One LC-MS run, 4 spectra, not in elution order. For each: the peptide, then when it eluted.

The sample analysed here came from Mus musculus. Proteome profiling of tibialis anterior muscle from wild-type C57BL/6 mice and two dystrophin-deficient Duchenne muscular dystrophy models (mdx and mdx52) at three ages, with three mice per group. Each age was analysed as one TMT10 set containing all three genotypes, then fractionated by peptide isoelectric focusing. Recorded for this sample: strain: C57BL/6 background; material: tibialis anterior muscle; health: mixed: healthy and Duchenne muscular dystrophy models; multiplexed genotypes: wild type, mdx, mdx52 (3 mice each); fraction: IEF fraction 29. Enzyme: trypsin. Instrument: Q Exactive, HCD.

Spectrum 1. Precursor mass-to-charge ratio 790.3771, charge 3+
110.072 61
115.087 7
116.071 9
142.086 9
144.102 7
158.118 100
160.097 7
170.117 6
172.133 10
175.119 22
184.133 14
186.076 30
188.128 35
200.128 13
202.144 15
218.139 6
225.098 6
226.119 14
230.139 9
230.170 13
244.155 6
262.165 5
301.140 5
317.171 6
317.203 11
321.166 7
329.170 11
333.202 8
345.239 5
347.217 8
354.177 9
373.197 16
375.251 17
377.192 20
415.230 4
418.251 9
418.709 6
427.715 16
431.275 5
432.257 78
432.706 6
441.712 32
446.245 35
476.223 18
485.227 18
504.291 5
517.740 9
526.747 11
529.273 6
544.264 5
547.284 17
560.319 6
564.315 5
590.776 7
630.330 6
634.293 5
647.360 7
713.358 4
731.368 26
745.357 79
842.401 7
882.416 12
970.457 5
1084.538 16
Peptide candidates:
#1 (tmt)-SEPSDHSTQSPQQPSN(deam)GSLR (confidence 0.99)
Fragment annotation: 110.072 is imm. H; 175.119 is y1; 225.098 is HS internal; 226.119 is PQ internal; 230.170 is intact tag; 317.203 is b1; 354.177 is PQQ internal; 415.230 is y4-NH3; 418.251 is a2; 432.257 is y4; 432.706 is b6-H2O^2; 441.712 is b6^2; 446.245 is b2; 476.223 is b7-H2O^2; 485.227 is b7^2; 526.747 is b8-H2O^2; 529.273 is y5-H2O; 547.284 is y5; 590.776 is b9-H2O^2; 630.330 is b4; 634.293 is b10-H2O^2; 713.358 is y7-H2O; 731.368 is y7; 745.357 is b5; 842.401 is y8-NH3; 882.416 is b6; 970.457 is y9-NH3; 1084.538 is y10
Recorded at 17.9 min

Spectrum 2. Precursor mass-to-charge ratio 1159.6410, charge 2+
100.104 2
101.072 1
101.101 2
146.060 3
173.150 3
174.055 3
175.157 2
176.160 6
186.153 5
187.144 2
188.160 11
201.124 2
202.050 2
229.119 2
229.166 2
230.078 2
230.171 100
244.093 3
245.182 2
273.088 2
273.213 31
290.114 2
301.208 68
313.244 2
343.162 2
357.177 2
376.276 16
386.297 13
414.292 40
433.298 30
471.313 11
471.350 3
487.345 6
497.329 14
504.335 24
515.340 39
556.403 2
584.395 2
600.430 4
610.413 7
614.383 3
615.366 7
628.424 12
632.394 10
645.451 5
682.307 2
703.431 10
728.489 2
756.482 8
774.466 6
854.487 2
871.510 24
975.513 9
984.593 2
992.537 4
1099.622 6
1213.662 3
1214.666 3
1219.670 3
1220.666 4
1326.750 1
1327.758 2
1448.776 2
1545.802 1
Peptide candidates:
#1 (tmt)-ALTLQDLDNIW(diox)AAQAGK(tmt) (confidence 0.90)
Fragment annotation: 101.072 is imm. Q; 201.124 is DL-CO internal; 229.119 is DL internal; 230.078 is DN internal; 230.171 is intact tag; 244.093 is QD internal; 273.213 is a1; 290.114 is W(diox)A internal; 301.208 is b1; 343.162 is LDN internal; 357.177 is LQD internal; 376.276 is y1; 386.297 is a2; 414.292 is b2; 433.298 is y2; 487.345 is a3; 497.329 is b3-H2O; 504.335 is y3; 515.340 is b3; 600.430 is a4; 610.413 is b4-H2O; 614.383 is y4-H2O; 615.366 is y4-NH3; 628.424 is b4; 632.394 is y4; 703.431 is y5; 728.489 is a5; 756.482 is b5; 774.466 is y6; 854.487 is b6-NH3; 871.510 is b6; 975.513 is y7-NH3; 984.593 is b7; 992.537 is y7; 1099.622 is b8; 1213.662 is b9; 1214.666 is b9 M+1; 1219.670 is y9; 1220.666 is y9 M+1; 1326.750 is b10; 1327.758 is b10 M+1
Recorded at 58.2 min

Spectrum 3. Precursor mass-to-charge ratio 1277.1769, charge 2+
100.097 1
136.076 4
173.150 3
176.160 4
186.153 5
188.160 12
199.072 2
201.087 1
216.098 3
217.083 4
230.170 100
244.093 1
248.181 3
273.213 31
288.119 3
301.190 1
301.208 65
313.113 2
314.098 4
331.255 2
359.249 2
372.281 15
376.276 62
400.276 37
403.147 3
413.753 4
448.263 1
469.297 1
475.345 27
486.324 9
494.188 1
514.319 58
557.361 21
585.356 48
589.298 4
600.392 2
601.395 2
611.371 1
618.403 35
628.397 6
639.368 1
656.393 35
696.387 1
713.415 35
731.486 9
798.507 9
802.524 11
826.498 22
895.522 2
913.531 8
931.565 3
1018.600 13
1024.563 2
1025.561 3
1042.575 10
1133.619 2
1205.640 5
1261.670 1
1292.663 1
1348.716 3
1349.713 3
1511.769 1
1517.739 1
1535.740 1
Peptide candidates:
#1 (tmt)-AVNAAGLSEYSQDSEAIE(me)VK(tmt) (confidence 0.90)
Fragment annotation: 136.076 is imm. Y; 199.072 is SE-H2O internal; 201.087 is EA internal; 216.098 is SQ internal; 217.083 is SE internal; 230.170 is intact tag; 244.093 is QD internal; 273.213 is a1; 288.119 is SEA internal; 301.208 is b1; 359.249 is y1-NH3; 372.281 is a2; 376.276 is y1; 400.276 is b2; 403.147 is DSEA internal; 475.345 is y2; 486.324 is a3; 494.188 is YSQD internal; 514.319 is b3; 557.361 is a4; 585.356 is b4; 600.392 is y3-H2O; 618.403 is y3; 628.397 is a5; 639.368 is b5-NH3; 656.393 is b5; 696.387 is b6-NH3; 713.415 is b6; 731.486 is y4; 798.507 is a7; 802.524 is y5; 826.498 is b7; 895.522 is b8-H2O; 913.531 is b8; 931.565 is y6; 1018.600 is y7; 1024.563 is b9-H2O; 1025.561 is b9-H2O M+1; 1042.575 is b9; 1133.619 is y8; 1205.640 is b10; 1292.663 is b11; 1348.716 is y10; 1349.713 is y10 M+1; 1511.769 is y11; 1517.739 is b13-H2O
Recorded at 49.7 min

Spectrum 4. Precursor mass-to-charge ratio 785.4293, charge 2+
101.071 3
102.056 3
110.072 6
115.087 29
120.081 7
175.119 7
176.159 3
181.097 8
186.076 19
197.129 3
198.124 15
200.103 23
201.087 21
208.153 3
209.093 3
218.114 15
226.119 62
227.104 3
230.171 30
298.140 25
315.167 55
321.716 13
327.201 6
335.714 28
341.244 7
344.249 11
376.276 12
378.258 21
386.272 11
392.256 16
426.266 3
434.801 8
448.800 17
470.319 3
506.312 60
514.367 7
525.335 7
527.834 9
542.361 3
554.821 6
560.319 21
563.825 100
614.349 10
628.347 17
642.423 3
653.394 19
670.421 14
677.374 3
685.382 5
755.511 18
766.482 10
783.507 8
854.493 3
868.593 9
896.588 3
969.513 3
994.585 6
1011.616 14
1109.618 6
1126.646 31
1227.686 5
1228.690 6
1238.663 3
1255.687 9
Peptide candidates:
#1 (tmt)-RGVQIIDDEPQA (confidence 0.99)
Fragment annotation: 101.071 is imm. Q; 102.056 is imm. E; 198.124 is PQ-CO internal; 200.103 is y2-H2O; 201.087 is y2-NH3; 209.093 is EP-H2O internal; 218.114 is y2; 226.119 is PQ internal; 227.104 is EP internal; 230.171 is intact tag; 298.140 is y3-NH3; 315.167 is y3; 386.272 is b1; 426.266 is b2-NH3; 448.800 is b6^2; 506.312 is b7^2; 514.367 is a3; 525.335 is b3-NH3; 542.361 is b3; 554.821 is b8-H2O^2; 563.825 is b8^2; 628.347 is b9^2; 642.423 is a4; 653.394 is b4-NH3; 670.421 is b4; 755.511 is a5; 766.482 is b5-NH3; 783.507 is b5; 868.593 is a6; 896.588 is b6; 994.585 is b7-NH3; 1011.616 is b7; 1109.618 is b8-NH3; 1126.646 is b8; 1227.686 is a9; 1228.690 is a9 M+1; 1238.663 is b9-NH3; 1255.687 is b9
Recorded at 35.6 min